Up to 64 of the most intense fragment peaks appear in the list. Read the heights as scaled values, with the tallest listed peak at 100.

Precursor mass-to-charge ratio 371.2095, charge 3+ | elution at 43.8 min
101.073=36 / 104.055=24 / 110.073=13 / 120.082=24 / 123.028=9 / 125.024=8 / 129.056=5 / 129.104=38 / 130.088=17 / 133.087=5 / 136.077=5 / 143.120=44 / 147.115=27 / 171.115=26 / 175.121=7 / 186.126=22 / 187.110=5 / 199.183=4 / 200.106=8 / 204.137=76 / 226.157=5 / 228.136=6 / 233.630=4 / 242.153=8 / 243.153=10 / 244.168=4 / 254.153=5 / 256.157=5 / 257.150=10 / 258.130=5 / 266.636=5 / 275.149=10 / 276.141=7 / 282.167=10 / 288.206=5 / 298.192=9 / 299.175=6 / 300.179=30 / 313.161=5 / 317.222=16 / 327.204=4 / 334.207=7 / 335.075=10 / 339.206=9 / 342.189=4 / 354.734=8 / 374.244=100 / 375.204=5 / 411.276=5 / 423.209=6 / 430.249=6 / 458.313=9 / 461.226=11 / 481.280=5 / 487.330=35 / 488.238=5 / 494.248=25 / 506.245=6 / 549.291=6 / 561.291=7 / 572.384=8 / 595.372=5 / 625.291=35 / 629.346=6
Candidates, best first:
- M[Oxidation]KFAMIGLGK	secure, 99%
Modifications: oxidation on M1; Calculated mass: 1110.5930 Da; Bonds covered: 8 of 9; Species: Leuconostoc gelidum; Order not fixed by the main ion series: M1-K2
Annotation: [(374.244, "y4"), (204.137, "y2"), (143.120, "IG-CO internal"), (129.104, "y1-H2O"), (625.291, "b5"), (487.330, "y5"), (147.115, "y1"), (171.115, "IG internal"), (494.248, "b4"), (120.082, "imm. F"), (104.055, "imm. M"), (186.126, "y2-H2O"), (130.088, "y1-NH3"), (317.222, "y3"), (561.291, "b5-CH4SO"), (276.141, "b2"), (430.249, "b4-CH4SO"), (423.209, "b3"), (228.136, "GLG internal"), (187.110, "y2-NH3"), (258.130, "b2-H2O"), (244.168, "y5++")]

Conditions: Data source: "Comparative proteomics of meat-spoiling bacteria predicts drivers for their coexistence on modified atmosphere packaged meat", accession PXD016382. The sample: material: bacterial cells; medium: meat simulation medium; time: exponential growth phase. Enzyme used for proteolysis: trypsin. Spectra from Q Exactive HF-X, fragmentation method HCD.